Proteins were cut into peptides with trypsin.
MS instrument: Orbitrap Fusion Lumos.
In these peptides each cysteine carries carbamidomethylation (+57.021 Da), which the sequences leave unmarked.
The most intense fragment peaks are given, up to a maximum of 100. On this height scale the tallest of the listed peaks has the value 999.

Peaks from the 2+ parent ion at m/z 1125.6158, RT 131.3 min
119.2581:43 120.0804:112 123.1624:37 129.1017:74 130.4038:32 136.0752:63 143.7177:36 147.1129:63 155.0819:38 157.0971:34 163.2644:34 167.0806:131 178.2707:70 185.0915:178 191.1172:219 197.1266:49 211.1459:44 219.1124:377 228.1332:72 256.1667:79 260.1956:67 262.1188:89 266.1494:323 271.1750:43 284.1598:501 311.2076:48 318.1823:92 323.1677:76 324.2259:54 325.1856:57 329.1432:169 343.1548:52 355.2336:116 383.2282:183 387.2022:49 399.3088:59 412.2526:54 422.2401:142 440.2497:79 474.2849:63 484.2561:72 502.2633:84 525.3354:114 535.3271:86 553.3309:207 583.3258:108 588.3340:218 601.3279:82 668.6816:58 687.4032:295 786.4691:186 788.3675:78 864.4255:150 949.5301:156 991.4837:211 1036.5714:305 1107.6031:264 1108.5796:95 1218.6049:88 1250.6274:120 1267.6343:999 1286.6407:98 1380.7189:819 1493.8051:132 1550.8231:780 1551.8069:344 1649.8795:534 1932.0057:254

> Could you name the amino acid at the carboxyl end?
It is lysine (K).

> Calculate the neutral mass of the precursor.
2249.217 Da, obtained as 2 × (m/z − 1.00728).

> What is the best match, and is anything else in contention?
AFVPSVVGLICASYVVNDVLK, 0.99

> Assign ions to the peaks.
imm F (120.08), y1-H2O (129.10), imm Y (136.08), y1 (147.11), internal VG (157.10), internal PS-H2O (167.08), internal PS (185.09), a2 (191.12), internal VP (197.13), b2 (219.11), internal VVG (256.17), y2 (260.20), internal VPS-H2O (266.15), internal VPS (284.16), b3 (318.18), internal VND (329.14), internal VPSV (383.23), internal LIC (387.20), internal PSVVG (440.25), y4 (474.28), b5-H2O (484.26), b5 (502.26), internal PSVVGL (553.33), b6-H2O (583.33), y5 (588.33), b6 (601.33), y6 (687.40), y7 (786.47), y8 (949.53), y9 (1036.57), y10 (1107.60), y11 (1267.63), y12 (1380.72), y13 (1493.81), y14 (1550.82), y15 (1649.88)